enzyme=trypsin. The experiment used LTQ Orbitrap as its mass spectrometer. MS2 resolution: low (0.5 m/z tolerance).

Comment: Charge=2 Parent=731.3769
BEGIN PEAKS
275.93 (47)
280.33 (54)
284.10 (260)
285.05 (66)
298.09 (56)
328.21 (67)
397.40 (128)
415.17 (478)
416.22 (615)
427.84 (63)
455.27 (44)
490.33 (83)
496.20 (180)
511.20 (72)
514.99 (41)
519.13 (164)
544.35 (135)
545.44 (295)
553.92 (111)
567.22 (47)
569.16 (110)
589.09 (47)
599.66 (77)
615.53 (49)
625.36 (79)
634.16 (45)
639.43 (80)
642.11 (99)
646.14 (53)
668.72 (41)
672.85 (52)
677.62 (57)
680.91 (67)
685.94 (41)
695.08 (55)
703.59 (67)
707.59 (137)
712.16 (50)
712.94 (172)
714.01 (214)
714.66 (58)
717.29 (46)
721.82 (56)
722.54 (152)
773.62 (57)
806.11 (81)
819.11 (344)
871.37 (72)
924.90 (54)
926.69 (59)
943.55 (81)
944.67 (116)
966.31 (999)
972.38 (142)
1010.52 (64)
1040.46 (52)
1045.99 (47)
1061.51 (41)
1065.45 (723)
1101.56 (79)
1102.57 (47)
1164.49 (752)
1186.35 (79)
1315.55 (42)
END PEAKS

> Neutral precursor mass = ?
In daltons, 1460.739, from (m/z − 1.00728) × 2.

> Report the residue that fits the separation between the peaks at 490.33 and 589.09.
The distance between the peaks is 98.76, which fits the residue mass of valine (V), 99.07.

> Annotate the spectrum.
275.93 y2, 490.33 y4, 589.09 y5, 819.11 y7, 966.31 y8, 1065.45 y9, 1164.49 y10, 639.43 y11++, 298.09 b3, 496.20 b5, 972.38 b9, 1315.55 b12, 625.36 b6-H2O, 722.54 precursor-H2O++

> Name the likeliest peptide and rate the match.
SPIVVFDDVDVEK
Assignment confidence: 0.99

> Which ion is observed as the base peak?
m/z 966.31 is y8: the last 8 residues (FDDVDVEK), charge 1+.